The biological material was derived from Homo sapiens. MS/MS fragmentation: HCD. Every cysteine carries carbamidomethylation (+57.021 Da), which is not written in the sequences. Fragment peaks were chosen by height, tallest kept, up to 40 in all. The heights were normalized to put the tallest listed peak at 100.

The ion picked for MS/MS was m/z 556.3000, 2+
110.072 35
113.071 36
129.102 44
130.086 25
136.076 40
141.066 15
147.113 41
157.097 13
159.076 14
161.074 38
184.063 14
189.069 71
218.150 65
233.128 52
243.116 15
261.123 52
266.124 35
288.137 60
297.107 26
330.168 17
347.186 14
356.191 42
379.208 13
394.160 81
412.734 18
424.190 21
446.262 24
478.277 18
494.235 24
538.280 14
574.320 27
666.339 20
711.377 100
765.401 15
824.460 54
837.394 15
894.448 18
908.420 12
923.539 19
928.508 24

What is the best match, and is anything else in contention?
GMVIHQVEAK (prob. 99%)

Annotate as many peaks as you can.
{"711.377": "y6", "189.069": "b2", "218.150": "y2", "288.137": "b3", "824.460": "y7", "129.102": "y1-H2O", "356.191": "y6^2", "147.113": "y1", "161.074": "a2", "266.124": "int(HQ)", "110.072": "immonium H", "574.320": "y5", "130.086": "y1-NH3", "446.262": "y4", "494.235": "int(HQVE)", "666.339": "b6", "923.539": "y8", "412.734": "y7^2", "894.448": "b8", "478.277": "int(VIHQ)", "330.168": "y3-NH3", "765.401": "b7", "538.280": "b5", "379.208": "int(IHQ)"}

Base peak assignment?
The peak at m/z 711.377 is the ion y6, which here means the last 6 residues (HQVEAK), charge 1+.

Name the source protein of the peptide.
Spindlin-2B (SPIN2B, Q9BPZ2), residues 226 to 235; the same sequence is also encoded elsewhere (other genes: 2).